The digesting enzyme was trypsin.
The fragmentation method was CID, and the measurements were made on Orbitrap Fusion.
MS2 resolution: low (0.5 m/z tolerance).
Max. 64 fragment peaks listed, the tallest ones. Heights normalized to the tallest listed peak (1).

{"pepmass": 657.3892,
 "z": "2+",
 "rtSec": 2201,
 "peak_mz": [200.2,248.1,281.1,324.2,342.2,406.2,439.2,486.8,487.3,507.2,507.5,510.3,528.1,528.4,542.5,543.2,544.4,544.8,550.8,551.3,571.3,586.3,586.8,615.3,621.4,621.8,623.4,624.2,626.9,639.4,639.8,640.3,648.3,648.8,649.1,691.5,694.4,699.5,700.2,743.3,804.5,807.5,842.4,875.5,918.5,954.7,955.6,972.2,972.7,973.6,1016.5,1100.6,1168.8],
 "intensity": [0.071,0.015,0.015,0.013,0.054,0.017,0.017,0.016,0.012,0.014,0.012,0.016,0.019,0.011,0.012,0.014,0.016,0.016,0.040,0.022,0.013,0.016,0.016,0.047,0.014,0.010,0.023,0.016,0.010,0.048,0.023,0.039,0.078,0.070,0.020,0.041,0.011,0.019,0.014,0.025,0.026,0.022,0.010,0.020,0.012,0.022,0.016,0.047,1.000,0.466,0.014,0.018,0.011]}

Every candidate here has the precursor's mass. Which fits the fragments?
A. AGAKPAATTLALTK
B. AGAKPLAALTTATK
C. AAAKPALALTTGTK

C = AAAKPALALTTGTK. Matched b and y ions by option: 3 for A, 3 for B and 18 for C.

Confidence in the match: 0.99
Fragment ions: 691.5 -> y_7 | 804.5 -> y_8 | 875.5 -> y_9 | 972.7 -> y_10 | 550.8 -> y_11(2+) | 342.2 -> b_4 | 623.4 -> b_7 | 807.5 -> b_9 | 954.7 -> y_10-H2O | 648.3 -> parent-H2O(2+) | 973.6 -> y_10 13C